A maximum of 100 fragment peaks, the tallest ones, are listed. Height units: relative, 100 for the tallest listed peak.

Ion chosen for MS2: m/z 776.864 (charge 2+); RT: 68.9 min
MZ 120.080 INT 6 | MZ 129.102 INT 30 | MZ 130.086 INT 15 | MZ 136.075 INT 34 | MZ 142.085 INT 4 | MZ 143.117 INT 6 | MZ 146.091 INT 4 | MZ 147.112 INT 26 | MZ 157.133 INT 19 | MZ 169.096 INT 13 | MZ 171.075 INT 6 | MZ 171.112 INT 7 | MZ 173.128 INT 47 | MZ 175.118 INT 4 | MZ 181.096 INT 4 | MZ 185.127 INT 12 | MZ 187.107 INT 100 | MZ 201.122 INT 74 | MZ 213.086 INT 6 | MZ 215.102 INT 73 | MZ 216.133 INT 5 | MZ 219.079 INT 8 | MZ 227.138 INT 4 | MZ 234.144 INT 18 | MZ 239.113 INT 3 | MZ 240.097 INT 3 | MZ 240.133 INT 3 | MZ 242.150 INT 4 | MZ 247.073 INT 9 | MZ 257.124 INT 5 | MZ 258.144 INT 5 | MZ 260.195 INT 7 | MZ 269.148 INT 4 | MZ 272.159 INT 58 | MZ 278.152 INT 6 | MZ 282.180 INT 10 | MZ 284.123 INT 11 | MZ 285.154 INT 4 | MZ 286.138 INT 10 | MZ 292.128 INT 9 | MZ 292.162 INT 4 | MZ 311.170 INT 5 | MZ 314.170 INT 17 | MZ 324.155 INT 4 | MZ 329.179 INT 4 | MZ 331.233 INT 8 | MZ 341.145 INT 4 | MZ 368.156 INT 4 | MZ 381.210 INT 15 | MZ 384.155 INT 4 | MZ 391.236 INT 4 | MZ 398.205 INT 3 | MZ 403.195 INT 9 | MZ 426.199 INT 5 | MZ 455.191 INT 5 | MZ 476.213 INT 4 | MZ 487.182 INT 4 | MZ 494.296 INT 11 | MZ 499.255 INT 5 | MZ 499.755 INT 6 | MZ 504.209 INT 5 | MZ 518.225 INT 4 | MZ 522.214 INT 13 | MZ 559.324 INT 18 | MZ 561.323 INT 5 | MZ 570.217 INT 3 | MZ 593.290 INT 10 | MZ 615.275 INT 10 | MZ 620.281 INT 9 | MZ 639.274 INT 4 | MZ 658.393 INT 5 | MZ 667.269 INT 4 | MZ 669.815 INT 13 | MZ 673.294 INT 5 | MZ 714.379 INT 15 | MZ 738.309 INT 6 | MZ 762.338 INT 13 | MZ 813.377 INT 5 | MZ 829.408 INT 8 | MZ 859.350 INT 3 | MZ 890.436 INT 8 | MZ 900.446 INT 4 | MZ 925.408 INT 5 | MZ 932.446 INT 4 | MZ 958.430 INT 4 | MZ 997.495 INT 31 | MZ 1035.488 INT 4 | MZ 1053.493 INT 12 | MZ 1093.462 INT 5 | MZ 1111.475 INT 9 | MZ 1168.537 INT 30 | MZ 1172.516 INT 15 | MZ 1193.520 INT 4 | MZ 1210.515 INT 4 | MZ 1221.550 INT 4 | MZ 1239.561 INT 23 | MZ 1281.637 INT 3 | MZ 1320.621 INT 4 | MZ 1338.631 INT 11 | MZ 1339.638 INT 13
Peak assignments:
147.11,y1
234.14,y2
381.21,y3
518.23,y4
615.28,y5
762.34,y6
890.44,y7
1053.49,y8
1168.54,y9
1239.56,y10
620.28,y10^2
1338.63,y11
669.82,y11^2
215.10,b2
314.17,b3
1172.52,b10
129.10,y1-18
130.09,y1-17
216.13,y2-18
1035.49,y8-18
1221.55,y10-18
1320.62,y11-18
187.11,a2
143.12,internal VA-28
171.11,internal VA
286.14,internal VAD
292.16,internal YK
120.08,F immonium
136.08,Y immonium
1339.64,y11 13C
ID: DVVADYKFPDFSK plus a sodium ion in place of a proton (+21.982 Da), site not determined - probable, 90%
Precursor neutral mass: 1551.713 Da

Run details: The sample was prepared from Nitrospira moscoviensis. Experimental condition: run type: fraction series; strain: M-1; genome: NZ_CP011801.1; material: cells; medium: NOB mineral salts medium with nitrite; setting: membrane bioreactor, steady state; extract: soluble protein fraction, high pH reversed-phase fractionated; fraction: high pH fraction 4. Proteolytic enzyme: trypsin. Instrument: Q Exactive.